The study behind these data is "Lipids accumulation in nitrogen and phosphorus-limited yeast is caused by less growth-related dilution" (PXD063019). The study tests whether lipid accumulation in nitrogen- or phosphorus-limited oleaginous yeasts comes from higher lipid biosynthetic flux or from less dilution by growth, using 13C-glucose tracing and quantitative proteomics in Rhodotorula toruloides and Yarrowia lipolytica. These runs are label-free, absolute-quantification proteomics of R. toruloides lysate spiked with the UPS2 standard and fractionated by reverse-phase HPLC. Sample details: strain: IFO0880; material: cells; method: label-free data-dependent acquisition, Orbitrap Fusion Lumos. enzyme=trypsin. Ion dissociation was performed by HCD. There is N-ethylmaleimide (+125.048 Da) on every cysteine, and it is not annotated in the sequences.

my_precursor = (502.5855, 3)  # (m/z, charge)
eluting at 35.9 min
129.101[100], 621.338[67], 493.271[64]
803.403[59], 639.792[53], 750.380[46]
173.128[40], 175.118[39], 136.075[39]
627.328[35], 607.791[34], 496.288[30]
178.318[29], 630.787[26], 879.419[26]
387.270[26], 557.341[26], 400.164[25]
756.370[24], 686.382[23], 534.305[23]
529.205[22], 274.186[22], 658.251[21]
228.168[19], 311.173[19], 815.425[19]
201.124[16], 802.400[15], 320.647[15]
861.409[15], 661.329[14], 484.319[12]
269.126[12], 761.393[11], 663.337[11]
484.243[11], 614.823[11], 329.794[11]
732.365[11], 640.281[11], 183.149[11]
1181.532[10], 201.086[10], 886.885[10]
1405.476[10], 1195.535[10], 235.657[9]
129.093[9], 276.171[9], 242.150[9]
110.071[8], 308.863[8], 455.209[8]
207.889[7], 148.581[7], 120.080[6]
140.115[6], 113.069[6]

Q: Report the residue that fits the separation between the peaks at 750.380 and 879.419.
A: Subtraction gives 129.039, which matches the residue mass of glutamate (E) (129.043).

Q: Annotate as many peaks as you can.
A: {"175.12": "y1", "274.19": "y2", "387.27": "y3", "534.31": "y4", "621.34": "y5", "311.17": "y5^2", "750.38": "y6", "879.42": "y7", "1181.53": "y11", "639.79": "y12^2", "228.17": "b2", "496.29": "b6", "627.33": "b7", "756.37": "b8", "557.34": "y5-CH4SO", "686.38": "y6-CH4SO", "732.37": "y6-H2O", "815.43": "y7-CH4SO", "861.41": "y7-H2O", "607.79": "y12-CH4SO^2", "630.79": "y12-H2O^2", "269.13": "internal PGGG", "400.16": "internal PGGGM", "529.21": "internal PGGGME"}

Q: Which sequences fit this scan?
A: KVPGGGMEESM[Oxidation]LVR (secure, 99%)

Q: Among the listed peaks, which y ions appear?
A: y1, y2, y3, y4, y5, y6, y7, y11 and y12.

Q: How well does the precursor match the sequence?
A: Calc. m/z 502.5865, error -2.1 ppm.

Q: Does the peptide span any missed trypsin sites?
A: 1, C-terminal to K1.